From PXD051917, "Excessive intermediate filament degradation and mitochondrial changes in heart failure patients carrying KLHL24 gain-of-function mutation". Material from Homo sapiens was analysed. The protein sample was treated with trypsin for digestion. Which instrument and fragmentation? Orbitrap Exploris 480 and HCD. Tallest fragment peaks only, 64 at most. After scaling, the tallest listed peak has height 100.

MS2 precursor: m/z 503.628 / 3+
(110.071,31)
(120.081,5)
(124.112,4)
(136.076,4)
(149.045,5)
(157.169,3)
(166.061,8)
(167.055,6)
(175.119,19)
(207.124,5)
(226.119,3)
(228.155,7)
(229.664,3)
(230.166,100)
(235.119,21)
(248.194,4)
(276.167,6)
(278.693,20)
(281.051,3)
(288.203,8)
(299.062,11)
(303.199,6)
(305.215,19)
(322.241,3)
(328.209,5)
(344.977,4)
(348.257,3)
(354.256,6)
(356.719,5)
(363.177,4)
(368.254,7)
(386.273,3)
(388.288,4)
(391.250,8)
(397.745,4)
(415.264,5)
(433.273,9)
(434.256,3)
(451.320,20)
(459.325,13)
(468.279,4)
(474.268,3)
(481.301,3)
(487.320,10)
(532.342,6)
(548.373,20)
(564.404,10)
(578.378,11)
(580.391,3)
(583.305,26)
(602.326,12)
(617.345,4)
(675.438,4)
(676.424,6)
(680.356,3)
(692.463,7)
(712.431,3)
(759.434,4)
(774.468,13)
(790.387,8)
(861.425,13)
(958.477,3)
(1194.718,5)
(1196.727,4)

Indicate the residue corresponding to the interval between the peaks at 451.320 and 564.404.
The gap is 113.084, which matches leucine or isoleucine (L/I), residue mass 113.084.

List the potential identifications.
[TMTpro]-YDPHQIK[TMTpro]
Confidence: 0.99

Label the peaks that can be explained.
y1 = 451.320; y2 = 564.404; y3 = 692.463; y4++ = 415.264; b1 = 468.279; b2 = 583.305; b3 = 680.356; y3-NH3 = 675.438; immonium H = 110.071; immonium Y = 136.076; whole tag = 305.215

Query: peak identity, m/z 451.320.
m/z 451.320 is due to y1, that is, the last residue (K), charge 1+.

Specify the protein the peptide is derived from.
Protein WWC3 (WWC3, Q9ULE0), residues 208 to 214.

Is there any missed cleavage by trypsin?
Zero.